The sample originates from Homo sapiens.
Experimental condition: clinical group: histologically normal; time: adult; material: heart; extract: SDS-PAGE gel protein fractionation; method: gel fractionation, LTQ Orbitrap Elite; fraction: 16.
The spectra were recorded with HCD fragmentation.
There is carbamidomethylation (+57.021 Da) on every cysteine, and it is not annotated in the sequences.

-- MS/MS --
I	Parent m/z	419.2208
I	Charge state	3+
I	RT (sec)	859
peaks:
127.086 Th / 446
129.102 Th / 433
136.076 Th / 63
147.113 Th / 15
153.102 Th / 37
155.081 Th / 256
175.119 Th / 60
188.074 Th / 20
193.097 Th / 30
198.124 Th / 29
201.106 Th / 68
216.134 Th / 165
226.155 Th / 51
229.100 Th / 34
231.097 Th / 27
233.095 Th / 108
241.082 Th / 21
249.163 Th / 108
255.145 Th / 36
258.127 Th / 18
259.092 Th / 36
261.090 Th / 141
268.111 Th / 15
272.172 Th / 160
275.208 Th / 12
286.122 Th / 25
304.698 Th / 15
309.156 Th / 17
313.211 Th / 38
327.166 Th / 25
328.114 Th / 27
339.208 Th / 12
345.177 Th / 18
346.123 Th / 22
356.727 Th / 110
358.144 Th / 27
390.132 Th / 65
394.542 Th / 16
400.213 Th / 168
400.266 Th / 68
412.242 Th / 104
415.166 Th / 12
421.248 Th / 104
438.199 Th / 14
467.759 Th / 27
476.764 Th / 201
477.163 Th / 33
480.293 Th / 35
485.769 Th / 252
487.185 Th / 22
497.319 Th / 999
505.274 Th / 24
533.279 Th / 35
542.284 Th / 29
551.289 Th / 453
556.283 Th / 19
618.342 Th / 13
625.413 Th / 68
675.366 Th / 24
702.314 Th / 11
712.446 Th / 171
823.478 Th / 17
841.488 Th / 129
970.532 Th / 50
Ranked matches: {"GPMEESKPKPR": 0.99}
PTMs: none | Chemical formula: C53H90N16O17S | Intensity explained: 86% | Species: Homo sapiens
Matched peaks:
* 127.09 = a2
* 155.08 = b2
* 175.12 = y1
* 198.12 = internal-SK-H2O
* 201.11 = internal-PM-CO
* 216.13 = internal-SK
* 226.16 = internal-KP
* 229.10 = internal-PM
* 231.10 = internal-EE-CO
* 233.10 = internal-ME-CO
* 241.08 = internal-EE-H2O
* 249.16 = y4++
* 255.15 = y2-NH3
* 258.13 = a3
* 259.09 = internal-EE
* 261.09 = internal-ME
* 268.11 = b3-H2O
* 272.17 = y2
* 286.12 = b3
* 304.70 = y5-NH3++
* 313.21 = y5++
* 327.17 = internal-ESK-H2O
* 328.11 = internal-EES-H2O
* 345.18 = internal-ESK
* 346.12 = internal-EES
* 356.73 = y6++
* 358.14 = internal-PME
* 390.13 = internal-MEE
* 400.21 = y10+++
* 400.27 = y3
* 412.24 = y7-H2O++
* 415.17 = b4
* 421.25 = y7++
* 476.76 = y8-H2O++
* 477.16 = internal-MEES
* 480.29 = y4-NH3
* 485.77 = y8++
* 487.19 = internal-PMEE
* 497.32 = y4
* 542.28 = y9-H2O++
* 551.29 = y9++
* 625.41 = y5
* 702.31 = internal-PMEESK
* 712.45 = y6
* 823.48 = y7-H2O
* 841.49 = y7
* 970.53 = y8